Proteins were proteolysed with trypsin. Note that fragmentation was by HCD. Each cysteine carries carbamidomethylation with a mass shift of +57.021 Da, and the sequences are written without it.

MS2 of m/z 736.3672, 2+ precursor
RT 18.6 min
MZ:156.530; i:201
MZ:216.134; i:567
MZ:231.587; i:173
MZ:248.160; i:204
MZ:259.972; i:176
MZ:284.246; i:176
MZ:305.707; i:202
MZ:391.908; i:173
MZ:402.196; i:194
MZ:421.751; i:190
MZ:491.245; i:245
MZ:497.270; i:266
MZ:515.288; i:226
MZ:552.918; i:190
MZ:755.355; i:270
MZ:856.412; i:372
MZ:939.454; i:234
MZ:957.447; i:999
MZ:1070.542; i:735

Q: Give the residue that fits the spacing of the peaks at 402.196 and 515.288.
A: Subtraction gives 113.092, which matches the residue mass of leucine or isoleucine (L/I) (113.084).

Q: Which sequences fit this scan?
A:
1) DASKLTTTYDQTK (confidence 99%)

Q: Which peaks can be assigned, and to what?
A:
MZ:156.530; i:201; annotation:?
MZ:216.134; i:567; annotation:internal-SK
MZ:231.587; i:173; annotation:?
MZ:248.160; i:204; annotation:y2
MZ:259.972; i:176; annotation:?
MZ:284.246; i:176; annotation:?
MZ:305.707; i:202; annotation:?
MZ:391.908; i:173; annotation:?
MZ:402.196; i:194; annotation:b4
MZ:421.751; i:190; annotation:?
MZ:491.245; i:245; annotation:y4
MZ:497.270; i:266; annotation:b5-18
MZ:515.288; i:226; annotation:b5
MZ:552.918; i:190; annotation:?
MZ:755.355; i:270; annotation:y6
MZ:856.412; i:372; annotation:y7
MZ:939.454; i:234; annotation:y8-18
MZ:957.447; i:999; annotation:y8
MZ:1070.542; i:735; annotation:y9

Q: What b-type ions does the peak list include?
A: b4 and b5.